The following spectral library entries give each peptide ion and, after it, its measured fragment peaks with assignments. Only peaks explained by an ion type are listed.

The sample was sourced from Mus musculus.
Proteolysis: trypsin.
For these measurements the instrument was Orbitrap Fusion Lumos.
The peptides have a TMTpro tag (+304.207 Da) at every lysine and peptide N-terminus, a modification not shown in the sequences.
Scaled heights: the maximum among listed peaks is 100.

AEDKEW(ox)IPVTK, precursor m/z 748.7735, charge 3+
<peaks>
169.1332:4 [int PV-CO];
197.1276:4 [int PV];
305.2140:15 [whole tag];
376.2504:10 [b1];
451.3195:26 [y1];
505.2911:4 [b2];
526.8136:5 [b4^2+];
552.3670:33 [y2];
620.3193:18 [b3];
651.4349:10 [y3];
861.5695:8 [y5];
877.5042:4 [int KEW(ox)I];
1063.6464:5 [y6];
1181.6642:30 [b5];
1355.7421:13 [a6];
1383.7378:92 [b6];
1468.8281:32 [a7];
1496.8217:100 [b7];
1624.9858:9 [y8];
1692.9485:7 [b9]
</peaks>
Probability correct: 90%